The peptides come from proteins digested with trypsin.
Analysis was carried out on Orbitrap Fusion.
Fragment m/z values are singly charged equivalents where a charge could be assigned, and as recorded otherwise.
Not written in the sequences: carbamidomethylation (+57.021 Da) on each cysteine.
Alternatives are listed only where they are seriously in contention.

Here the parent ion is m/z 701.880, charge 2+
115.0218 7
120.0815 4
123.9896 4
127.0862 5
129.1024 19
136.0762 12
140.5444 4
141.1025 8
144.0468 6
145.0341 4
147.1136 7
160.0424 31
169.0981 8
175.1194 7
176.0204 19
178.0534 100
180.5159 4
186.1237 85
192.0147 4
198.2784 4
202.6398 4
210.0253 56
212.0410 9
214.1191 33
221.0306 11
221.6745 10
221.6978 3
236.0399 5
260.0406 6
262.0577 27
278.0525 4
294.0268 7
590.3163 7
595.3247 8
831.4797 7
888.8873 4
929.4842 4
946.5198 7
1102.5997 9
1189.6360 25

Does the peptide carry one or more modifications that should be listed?
No, none.

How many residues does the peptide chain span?
The peptide is 13 residues long.

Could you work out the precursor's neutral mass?
1401.745 Da, the result of (m/z minus 1.00728) times 2.

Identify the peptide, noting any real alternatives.
NVSGVDIKVETNK
Reliability: 99%

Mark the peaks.
y1-H2O at 129.1024, y1 at 147.1136, a2 at 186.1237, b2 at 214.1191, y5 at 590.3163, y11++ at 595.3247, y7 at 831.4797, y8-NH3 at 929.4842, y8 at 946.5198, y10 at 1102.5997, y11 at 1189.6360